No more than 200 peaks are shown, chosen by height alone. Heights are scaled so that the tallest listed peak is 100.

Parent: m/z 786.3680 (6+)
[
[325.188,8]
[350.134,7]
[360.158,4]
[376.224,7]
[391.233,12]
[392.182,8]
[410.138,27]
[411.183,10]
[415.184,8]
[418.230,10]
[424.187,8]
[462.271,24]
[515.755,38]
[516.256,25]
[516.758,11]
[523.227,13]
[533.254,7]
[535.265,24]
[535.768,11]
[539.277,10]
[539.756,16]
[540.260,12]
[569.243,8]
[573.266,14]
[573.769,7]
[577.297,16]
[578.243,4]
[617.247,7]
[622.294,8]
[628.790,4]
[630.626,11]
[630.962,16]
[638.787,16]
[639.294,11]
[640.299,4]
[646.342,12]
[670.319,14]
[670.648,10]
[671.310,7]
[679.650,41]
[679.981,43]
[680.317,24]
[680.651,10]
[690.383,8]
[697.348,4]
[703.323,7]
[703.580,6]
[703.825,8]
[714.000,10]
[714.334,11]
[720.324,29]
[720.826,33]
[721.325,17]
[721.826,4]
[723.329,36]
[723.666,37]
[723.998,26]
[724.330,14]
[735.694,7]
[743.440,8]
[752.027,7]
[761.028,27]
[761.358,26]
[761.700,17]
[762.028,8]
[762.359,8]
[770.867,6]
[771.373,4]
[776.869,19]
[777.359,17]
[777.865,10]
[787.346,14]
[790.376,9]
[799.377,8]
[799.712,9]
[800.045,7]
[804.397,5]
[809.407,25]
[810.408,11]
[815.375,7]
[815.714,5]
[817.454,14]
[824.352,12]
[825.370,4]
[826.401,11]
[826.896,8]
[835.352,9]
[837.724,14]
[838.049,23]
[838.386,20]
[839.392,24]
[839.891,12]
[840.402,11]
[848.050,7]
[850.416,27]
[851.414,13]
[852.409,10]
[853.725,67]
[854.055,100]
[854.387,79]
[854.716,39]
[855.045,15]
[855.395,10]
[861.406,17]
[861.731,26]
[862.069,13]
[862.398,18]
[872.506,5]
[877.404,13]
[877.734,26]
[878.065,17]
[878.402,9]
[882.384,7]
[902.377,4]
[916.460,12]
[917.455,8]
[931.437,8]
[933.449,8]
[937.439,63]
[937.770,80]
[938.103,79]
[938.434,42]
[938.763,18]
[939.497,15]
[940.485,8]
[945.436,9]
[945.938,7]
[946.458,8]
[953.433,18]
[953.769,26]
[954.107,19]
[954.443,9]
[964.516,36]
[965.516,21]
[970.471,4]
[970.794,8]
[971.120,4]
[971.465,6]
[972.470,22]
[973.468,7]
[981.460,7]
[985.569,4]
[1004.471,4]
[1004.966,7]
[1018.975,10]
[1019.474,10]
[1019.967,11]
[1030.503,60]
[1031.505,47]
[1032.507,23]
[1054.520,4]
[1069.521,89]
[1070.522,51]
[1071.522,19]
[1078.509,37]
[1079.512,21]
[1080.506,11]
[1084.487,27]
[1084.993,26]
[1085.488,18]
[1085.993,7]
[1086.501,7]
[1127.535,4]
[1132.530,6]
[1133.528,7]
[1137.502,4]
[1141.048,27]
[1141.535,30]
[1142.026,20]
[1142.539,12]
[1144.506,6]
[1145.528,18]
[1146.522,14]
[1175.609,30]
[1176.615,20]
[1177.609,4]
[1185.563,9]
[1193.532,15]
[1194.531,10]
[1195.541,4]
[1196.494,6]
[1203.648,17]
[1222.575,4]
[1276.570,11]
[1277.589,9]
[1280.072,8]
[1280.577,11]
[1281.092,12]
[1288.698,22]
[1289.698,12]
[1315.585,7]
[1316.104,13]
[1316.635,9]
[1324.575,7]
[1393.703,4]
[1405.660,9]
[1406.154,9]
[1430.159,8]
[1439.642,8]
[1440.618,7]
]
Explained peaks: none made
First choice: unknown

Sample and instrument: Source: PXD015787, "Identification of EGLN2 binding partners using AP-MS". Taxon: Homo sapiens. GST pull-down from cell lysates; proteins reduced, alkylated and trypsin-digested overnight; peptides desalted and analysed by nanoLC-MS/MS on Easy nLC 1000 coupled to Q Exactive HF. Conditions of this sample: material: cell lysate GST pull-down; extract: GST affinity purification, tryptic peptides. The digesting enzyme was trypsin. Which fragmentation method? HCD.